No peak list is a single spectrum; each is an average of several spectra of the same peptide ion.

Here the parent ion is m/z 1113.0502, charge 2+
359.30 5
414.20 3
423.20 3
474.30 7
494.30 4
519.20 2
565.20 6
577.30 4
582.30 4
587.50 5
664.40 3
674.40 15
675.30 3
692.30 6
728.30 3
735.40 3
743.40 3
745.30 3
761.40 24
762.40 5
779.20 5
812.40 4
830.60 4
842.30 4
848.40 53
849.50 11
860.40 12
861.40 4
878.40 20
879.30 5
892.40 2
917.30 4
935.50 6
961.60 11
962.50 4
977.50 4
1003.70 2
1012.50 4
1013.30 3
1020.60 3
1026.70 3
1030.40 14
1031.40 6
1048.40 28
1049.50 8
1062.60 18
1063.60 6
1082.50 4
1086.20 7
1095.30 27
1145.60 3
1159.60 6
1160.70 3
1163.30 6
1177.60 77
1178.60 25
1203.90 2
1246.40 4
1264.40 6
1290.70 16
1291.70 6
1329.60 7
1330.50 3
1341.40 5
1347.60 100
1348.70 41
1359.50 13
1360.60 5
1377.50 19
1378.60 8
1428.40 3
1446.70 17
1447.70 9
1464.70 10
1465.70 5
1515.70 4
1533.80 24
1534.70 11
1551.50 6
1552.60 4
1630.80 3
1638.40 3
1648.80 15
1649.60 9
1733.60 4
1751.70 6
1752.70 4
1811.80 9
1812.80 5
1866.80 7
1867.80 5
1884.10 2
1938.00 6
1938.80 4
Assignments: 359.30 (y3) | 474.30 (y4) | 674.40 (y6) | 761.40 (y7) | 848.40 (y8) | 961.60 (y9) | 1062.60 (y10) | 1177.60 (y11) | 1290.70 (y12) | 1347.60 (y13) | 1533.80 (y15) | 1648.80 (y16) | 1811.80 (y17) | 977.50 (y19++) | 414.20 (b5) | 577.30 (b6) | 692.30 (b7) | 779.20 (b8) | 878.40 (b9) | 935.50 (b10) | 1048.40 (b11) | 1377.50 (b14) | 1464.70 (b15) | 1751.70 (b18) | 1866.80 (b19) | 1938.00 (b20) | 743.40 (y7-H2O) | 1159.60 (y11-H2O) | 1329.60 (y13-H2O) | 1515.70 (y15-H2O) | 1630.80 (y16-H2O) | 860.40 (b9-H2O) | 917.30 (b10-H2O) | 1030.40 (b11-H2O) | 1145.60 (b12-H2O) | 1359.50 (b14-H2O) | 664.40 (a7) | 1446.70 (y14 or b15-H2O) | 675.30 (y6 isotope) | 762.40 (y7 isotope) | 849.50 (y8 isotope) | 861.40 (b9-H2O isotope) | 879.30 (b9 isotope) | 962.50 (y9 isotope) | 1031.40 (b11-H2O isotope) | 1049.50 (b11 isotope) | 1063.60 (y10 isotope) | 1160.70 (y11-H2O isotope) | 1178.60 (y11 isotope) | 1291.70 (y12 isotope) | 1330.50 (y13-H2O isotope) | 1348.70 (y13 isotope) | 1360.60 (b14-H2O isotope) | 1378.60 (b14 isotope) | 1465.70 (b15 isotope) | 1534.70 (y15 isotope) | 1752.70 (b18 isotope) | 1812.80 (y17 isotope) | 1867.80 (b19 isotope) | 1938.80 (b20 isotope)
Match: GVDAAYDSVGIDTLSSSLDALR - very strong, 99%
Modifications: none; Elemental formula: C94H153N25O37; Monoisotopic mass: 2224.0859 Da; Share of listed intensity explained: 83%; Backbone bonds with an ion: 16 of 21

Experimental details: Biological source: Schizosaccharomyces pombe. Peptide fragmentation: CID. Expect fragment mass errors of up to 0.5 m/z.